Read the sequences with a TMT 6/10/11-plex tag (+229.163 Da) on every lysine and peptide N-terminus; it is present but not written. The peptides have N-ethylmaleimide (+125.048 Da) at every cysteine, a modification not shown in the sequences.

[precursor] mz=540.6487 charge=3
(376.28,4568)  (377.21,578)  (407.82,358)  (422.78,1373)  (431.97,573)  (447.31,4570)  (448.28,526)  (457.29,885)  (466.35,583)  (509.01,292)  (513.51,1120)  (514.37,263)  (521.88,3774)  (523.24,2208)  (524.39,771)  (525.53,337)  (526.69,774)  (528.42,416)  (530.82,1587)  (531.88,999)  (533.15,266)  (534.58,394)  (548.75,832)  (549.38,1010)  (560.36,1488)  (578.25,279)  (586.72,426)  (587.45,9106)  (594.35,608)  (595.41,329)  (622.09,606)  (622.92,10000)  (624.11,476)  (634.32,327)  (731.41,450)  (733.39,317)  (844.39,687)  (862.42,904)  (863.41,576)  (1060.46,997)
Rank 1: ADSLDLSELAK
Est. probability: 0.99
Mods: only the fixed ones
Share of listed intensity explained: 73%
Bond coverage: 6 of 10
Measured neutral mass: 1618.924 Da
Residues whose order the peaks leave open: A1-D5
Ion assignments: 376.28 is y1+ | 447.31 is y2+ | 560.36 is y3+ | 731.41 is b5+ | 844.39 is b6+ | 422.78 is b6++ | 466.35 is b7++ | 1060.46 is b8+ | 530.82 is b8++ | 587.45 is b9++ | 622.92 is b10++ | 457.29 is b7-H2O++ | 521.88 is b8-H2O++ | 578.25 is b9-H2O++ | 377.21 is y1+ isotope | 448.28 is y2+ isotope

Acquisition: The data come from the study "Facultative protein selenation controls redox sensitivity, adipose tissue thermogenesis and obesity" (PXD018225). Species of origin: Mus musculus. Proteolysis: trypsin. Fragmentation was carried out by CID, with LTQ Orbitrap Velos as the instrument. Fragment masses are of low resolution, good to about 0.5 m/z.